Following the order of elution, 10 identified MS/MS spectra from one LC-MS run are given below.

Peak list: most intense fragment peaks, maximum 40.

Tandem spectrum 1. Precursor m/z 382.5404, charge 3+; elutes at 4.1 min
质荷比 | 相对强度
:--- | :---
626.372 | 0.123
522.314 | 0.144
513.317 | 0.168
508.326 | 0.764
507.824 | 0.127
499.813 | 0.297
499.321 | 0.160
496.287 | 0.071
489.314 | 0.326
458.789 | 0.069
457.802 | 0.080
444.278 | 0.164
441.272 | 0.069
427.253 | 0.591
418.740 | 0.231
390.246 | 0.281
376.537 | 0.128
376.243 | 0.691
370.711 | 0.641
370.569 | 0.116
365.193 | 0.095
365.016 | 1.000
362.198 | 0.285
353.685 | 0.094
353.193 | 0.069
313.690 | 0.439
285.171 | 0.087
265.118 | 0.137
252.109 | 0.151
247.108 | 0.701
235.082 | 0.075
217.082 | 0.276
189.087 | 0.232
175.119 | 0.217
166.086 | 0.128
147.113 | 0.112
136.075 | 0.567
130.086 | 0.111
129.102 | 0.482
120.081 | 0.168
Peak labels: 175.119 (y(1) +R) | 390.246 (y(3) +SK) | 489.314 (y(4) +V) | 626.372 (y(5) +H) | 313.690 (y(5) 2+) | 370.711 (y(6) 2+ +N) | 427.253 (y(7) 2+ +L) | 285.171 (y(7) 3+) | 362.198 (y(6)-NH3 2+) | 418.740 (y(7)-NH3 2+) | 265.118 (a(2)) | 376.537 (parent-H2O 3+) | 365.193 (LNH internal) | 136.075 (imm. Y)
Match: EYLNHVSKR [0.99]

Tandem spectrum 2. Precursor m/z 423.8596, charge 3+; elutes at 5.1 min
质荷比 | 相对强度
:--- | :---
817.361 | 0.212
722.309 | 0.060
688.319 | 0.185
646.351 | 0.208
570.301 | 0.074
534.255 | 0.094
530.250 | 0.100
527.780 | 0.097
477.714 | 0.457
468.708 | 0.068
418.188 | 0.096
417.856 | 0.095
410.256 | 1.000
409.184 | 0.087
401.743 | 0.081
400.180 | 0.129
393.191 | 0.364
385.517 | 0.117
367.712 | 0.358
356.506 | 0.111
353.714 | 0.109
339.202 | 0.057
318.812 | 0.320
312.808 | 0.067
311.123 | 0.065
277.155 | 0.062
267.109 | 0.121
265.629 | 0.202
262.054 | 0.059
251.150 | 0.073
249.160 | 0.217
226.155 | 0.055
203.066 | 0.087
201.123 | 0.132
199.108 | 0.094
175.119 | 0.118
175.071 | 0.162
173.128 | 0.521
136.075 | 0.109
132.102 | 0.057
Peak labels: 175.119 (y(1) +R) | 393.191 (y(3) +SM) | 530.250 (y(4) +H) | 265.629 (y(4) 2+) | 688.319 (y(6) +SA) | 817.361 (y(7) +E) | 409.184 (y(7) 2+) | 477.714 (y(8) 2+ +H) | 318.812 (y(8) 3+) | 534.255 (y(9) 2+ +L) | 356.506 (y(9) 3+) | 385.517 (y(10) 3+ +S) | 203.066 (b(2) +DS) | 400.180 (y(7)-H2O 2+) | 468.708 (y(8)-H2O 2+) | 722.309 (b(7)-H2O) | 175.071 (a(2)) | 417.856 (parent-H2O 3+) | 418.188 (parent-NH3 3+)
Match: DSLHESAHSMR [0.99]

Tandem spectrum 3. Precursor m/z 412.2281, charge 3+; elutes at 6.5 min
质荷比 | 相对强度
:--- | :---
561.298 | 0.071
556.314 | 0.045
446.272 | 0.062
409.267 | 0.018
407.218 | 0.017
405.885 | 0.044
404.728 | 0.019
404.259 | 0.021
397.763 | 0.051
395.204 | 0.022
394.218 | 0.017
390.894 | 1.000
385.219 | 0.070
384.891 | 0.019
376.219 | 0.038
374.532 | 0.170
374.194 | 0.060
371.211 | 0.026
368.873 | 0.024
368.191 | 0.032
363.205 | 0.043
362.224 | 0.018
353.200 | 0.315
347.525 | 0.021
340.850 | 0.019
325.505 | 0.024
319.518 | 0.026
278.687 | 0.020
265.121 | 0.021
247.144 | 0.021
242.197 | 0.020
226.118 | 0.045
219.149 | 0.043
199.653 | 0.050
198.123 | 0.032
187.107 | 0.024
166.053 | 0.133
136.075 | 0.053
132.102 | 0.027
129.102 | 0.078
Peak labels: 132.102 (y(1) +L) | 446.272 (y(4) +GRT) | 561.298 (y(5) +D) | 395.204 (b(6) 2+) | 409.267 (b(3)-NH3) | 242.197 (a(2)) | 390.894 (parent-CH4SO 3+)
Match: RIRM(+15.99)TDGRTL [0.90]

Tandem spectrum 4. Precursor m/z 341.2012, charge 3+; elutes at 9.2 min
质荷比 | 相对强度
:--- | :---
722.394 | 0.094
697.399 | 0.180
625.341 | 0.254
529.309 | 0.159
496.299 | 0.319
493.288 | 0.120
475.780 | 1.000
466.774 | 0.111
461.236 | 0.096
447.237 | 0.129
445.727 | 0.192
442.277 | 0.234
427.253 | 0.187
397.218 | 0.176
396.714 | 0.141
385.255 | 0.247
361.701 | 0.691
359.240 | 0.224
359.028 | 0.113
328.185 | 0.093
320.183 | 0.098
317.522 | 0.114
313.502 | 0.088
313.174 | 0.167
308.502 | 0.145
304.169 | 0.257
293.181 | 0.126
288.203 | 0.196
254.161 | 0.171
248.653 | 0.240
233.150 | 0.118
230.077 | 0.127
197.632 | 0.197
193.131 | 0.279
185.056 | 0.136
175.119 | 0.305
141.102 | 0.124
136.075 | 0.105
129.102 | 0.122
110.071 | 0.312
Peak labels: 175.119 (y(1) +R) | 288.203 (y(2) +I) | 385.255 (y(3) +P) | 193.131 (y(3) 2+) | 442.277 (y(4) +G) | 529.309 (y(5) +S) | 697.399 (y(7) +PA) | 427.253 (y(8) 2+ +R) | 475.780 (y(9) 2+ +P) | 317.522 (y(9) 3+) | 493.288 (b(5)) | 466.774 (y(9)-H2O 2+) | 141.102 (a(2))
Match: APRPASGPIR [0.99]

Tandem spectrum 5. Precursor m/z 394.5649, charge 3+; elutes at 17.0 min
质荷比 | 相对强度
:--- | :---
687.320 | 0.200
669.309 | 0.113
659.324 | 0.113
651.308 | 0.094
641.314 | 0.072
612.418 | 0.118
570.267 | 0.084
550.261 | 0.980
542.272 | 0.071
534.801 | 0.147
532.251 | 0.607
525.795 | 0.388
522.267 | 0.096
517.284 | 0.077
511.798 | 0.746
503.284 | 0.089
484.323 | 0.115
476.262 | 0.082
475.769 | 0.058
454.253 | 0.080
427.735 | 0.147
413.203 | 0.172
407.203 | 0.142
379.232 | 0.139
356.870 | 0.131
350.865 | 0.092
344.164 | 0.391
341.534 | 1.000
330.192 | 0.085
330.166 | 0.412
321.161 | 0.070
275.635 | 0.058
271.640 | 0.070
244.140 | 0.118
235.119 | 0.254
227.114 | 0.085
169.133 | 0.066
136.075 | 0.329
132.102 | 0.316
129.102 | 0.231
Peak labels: 132.102 (y(1) +L) | 484.323 (y(4) +RPV) | 612.418 (y(5) +K) | 244.140 (b(2) +SR) | 407.203 (b(3) +Y) | 570.267 (b(4) +Y) | 427.735 (b(6) 2+ +KR) | 476.262 (b(7) 2+ +P) | 525.795 (b(8) 2+ +V) | 227.114 (b(2)-NH3) | 517.284 (b(8)-NH3 2+) | 542.272 (a(4)) | 136.075 (imm. Y)
Match: SRYYKRPVL [0.99]

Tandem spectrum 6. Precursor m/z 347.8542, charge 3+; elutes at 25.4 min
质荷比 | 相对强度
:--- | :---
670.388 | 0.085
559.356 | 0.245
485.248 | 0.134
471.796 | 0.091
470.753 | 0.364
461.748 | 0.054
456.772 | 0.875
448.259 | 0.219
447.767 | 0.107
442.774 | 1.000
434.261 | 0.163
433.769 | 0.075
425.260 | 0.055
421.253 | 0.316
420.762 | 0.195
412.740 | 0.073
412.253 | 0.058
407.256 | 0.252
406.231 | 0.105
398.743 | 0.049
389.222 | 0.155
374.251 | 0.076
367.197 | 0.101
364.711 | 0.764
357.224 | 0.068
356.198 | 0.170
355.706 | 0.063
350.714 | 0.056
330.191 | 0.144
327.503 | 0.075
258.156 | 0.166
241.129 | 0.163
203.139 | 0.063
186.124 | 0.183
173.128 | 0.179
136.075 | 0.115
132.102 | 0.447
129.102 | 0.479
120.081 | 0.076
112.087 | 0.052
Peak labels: 485.248 (y(3) +FRY) | 406.231 (y(6) 2+ +RAV) | 470.753 (y(7) 2+ +E) | 461.748 (y(7)-H2O 2+) | 112.087 (imm. R-NH3) | 120.081 (imm. F) | 136.075 (imm. Y)
Match: TERAVFRY [0.90]

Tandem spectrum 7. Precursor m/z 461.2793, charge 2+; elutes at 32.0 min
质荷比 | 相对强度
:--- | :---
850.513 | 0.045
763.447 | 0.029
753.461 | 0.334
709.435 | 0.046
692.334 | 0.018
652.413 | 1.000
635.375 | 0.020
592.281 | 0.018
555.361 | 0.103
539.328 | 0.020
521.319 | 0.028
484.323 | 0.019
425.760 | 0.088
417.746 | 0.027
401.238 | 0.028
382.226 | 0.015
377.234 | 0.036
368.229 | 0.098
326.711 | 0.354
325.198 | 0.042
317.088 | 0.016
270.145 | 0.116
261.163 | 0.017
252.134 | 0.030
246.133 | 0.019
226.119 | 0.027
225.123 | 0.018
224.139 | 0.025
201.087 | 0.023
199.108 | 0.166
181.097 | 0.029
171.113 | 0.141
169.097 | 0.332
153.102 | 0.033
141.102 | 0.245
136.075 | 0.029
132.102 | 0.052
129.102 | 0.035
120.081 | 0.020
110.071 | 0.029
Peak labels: 132.102 (y(1) +L) | 484.323 (y(4) +RPV) | 555.361 (y(5) +A) | 652.413 (y(6) +P) | 326.711 (y(6) 2+) | 753.461 (y(7) +T) | 377.234 (y(7) 2+) | 850.513 (y(8) +P) | 425.760 (y(8) 2+) | 169.097 (b(2) +AP) | 270.145 (b(3) +T) | 368.229 (y(7)-H2O 2+) | 252.134 (b(3)-H2O) | 141.102 (a(2)) | 171.113 (PT-CO internal) | 181.097 (PT-H2O internal) | 199.108 (PT internal) | 325.198 (PAR internal) | 521.319 (PARPV internal)
Match: APTPARPVL [0.99]

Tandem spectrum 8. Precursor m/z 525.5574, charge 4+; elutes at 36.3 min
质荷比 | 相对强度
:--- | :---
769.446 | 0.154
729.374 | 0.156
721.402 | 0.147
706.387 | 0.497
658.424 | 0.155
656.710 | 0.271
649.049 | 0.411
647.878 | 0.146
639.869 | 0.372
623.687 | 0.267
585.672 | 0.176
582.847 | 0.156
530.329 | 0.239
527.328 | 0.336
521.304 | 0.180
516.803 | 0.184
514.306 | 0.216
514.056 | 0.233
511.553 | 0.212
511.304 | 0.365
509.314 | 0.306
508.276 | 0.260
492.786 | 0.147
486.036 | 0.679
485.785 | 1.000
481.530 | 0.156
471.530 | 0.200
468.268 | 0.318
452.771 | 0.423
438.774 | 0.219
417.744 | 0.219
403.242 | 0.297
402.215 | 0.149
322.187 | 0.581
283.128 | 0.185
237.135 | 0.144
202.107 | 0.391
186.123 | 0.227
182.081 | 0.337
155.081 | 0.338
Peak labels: 530.329 (y(5)) | 658.424 (y(6) +K) | 468.268 (y(8) 2+ +NY) | 647.878 (y(11) 2+ +VIF) | 649.049 (y(17) 3+) | 511.304 (y(18) 4+ +P) | 155.081 (b(2) +GP) | 452.771 (b(9) 2+) | 509.314 (b(10) 2+ +I) | 582.847 (b(11) 2+ +F) | 639.869 (b(12) 2+ +N) | 721.402 (b(13) 2+ +Y) | 585.672 (b(16) 3+ +KGK) | 623.687 (b(17) 3+ +N) | 656.710 (b(18) 3+ +V) | 521.304 (parent-NH3 4+) | 511.553 (y(18) 4+ isotope)
Match: GPGTKKVHVIFNYKGKNVL [0.99]

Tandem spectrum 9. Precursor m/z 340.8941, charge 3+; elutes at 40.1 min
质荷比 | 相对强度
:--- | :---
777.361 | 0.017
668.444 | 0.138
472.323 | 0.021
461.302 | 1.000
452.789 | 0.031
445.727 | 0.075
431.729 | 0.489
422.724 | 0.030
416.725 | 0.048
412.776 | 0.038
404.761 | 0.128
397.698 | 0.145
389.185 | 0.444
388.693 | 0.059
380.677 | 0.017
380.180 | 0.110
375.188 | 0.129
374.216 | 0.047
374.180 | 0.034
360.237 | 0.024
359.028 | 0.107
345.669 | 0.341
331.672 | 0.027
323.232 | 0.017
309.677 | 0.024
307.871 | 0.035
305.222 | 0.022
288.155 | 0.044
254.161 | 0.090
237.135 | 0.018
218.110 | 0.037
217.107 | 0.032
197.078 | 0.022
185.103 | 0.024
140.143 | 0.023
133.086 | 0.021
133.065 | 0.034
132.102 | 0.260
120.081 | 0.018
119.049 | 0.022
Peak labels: 132.102 (y(1) +L) | 472.323 (y(4) +LRA) | 668.444 (y(6) +PV) | 412.776 (y(7) 2+ +R) | 461.302 (y(8) 2+ +P) | 307.871 (y(8) 3+) | 452.789 (y(8)-NH3 2+)
Match: VPRPVLRAL [0.99]

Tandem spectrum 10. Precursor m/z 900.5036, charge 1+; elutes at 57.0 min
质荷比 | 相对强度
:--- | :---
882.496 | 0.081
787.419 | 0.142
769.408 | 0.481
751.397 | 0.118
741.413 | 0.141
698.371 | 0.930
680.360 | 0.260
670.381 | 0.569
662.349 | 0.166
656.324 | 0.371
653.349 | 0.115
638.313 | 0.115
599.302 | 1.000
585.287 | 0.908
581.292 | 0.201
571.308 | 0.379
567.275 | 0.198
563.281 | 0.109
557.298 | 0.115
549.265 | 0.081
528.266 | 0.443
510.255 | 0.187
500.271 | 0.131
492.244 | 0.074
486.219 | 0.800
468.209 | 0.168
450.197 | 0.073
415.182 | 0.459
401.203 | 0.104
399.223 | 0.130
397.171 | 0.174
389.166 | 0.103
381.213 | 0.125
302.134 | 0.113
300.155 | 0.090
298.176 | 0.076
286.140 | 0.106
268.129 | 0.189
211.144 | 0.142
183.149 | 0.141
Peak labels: 787.419 (y(8)) | 211.144 (b(2) +LP) | 298.176 (b(3) +S) | 399.223 (b(4) +T) | 528.266 (b(5) +E) | 599.302 (b(6) +A) | 698.371 (b(7) +V) | 769.408 (b(8) +A) | 381.213 (b(4)-H2O) | 510.255 (b(5)-H2O) | 581.292 (b(6)-H2O) | 680.360 (b(7)-H2O) | 751.397 (b(8)-H2O) | 183.149 (a(2)) | 500.271 (a(5)) | 571.308 (a(6)) | 670.381 (a(7)) | 741.413 (a(8)) | 882.496 (parent-H2O) | 268.129 (PST-H2O internal) | 286.140 (PST internal) | 300.155 (EAV internal) | 302.134 (TEA internal) | 389.166 (STEA internal) | 401.203 (TEAV internal) | 415.182 (PSTE internal) | 486.219 (PSTEA internal) | 585.287 (PSTEAV internal)
Match: LPSTEAVAL [0.99]

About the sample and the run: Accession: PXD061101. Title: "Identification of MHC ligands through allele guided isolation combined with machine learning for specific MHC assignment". This one is from Homo sapiens. The study tests how the acetonitrile concentration used to elute MHC class I ligands from C18 cartridges changes which ligands are recovered, including modified peptides and allele-specific ligands. Immunoprecipitated MHC eluates from one cell line lysate were split and eluted with 5%, 20%, 35%, 50% acetonitrile or a sequential mix. The data also support a new MHC class I ligand prediction algorithm. Recorded for this sample: strain: LP-1; material: cell line MHC class I immunopeptides; extract: sequential acetonitrile elution (mix). Digestion: none; peptides measured without protease treatment. The peptide ions were fragmented by HCD; the mass spectrometer was Q Exactive.